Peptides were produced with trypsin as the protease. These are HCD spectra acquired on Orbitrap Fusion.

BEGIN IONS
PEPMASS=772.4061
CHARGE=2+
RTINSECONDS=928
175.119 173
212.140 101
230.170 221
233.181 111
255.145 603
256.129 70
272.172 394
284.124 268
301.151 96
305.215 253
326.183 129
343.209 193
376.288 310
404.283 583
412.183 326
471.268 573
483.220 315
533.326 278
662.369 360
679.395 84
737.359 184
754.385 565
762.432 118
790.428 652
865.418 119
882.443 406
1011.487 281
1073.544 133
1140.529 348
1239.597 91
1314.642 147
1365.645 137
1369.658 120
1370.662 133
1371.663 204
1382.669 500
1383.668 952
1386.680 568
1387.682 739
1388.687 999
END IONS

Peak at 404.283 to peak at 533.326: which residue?
The two peaks differ by 129.043; this matches glutamate (E), residue mass 129.043.

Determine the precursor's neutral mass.
Evaluating 2 × (m/z − 1.00728) gives 1542.798 Da.

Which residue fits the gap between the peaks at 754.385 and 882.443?
Spacing 128.058 -> glutamine (Q), residue mass 128.059.

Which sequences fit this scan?
(tmtpro)-VEEQPGEQAPR
How sure: almost certain, 99%

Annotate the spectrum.
* 790.428 = b4
* 255.145 = y2-17
* 404.283 = b1
* 471.268 = y4
* 754.385 = y7
* 882.443 = y8
* 272.172 = y2
* 662.369 = b3
* 1140.529 = y10
* 412.183 = int EQPG
* 483.220 = int PGEQA
* 376.288 = a1
* 1011.487 = y9
* 533.326 = b2
* 284.124 = int PGE
* 305.215 = cleaved tag
* 343.209 = y3
* 737.359 = y7-17
* 175.119 = y1
* 1073.544 = b7
* 326.183 = y3-17
* 865.418 = y8-17
* 762.432 = a4

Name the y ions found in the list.
y1, y2, y3, y4, y7, y8, y9 and y10.

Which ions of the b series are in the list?
b1, b2, b3, b4 and b7.

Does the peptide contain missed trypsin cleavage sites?
It has none.

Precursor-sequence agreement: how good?
The mass error is +0.9 ppm, as the calculated m/z is 772.4054.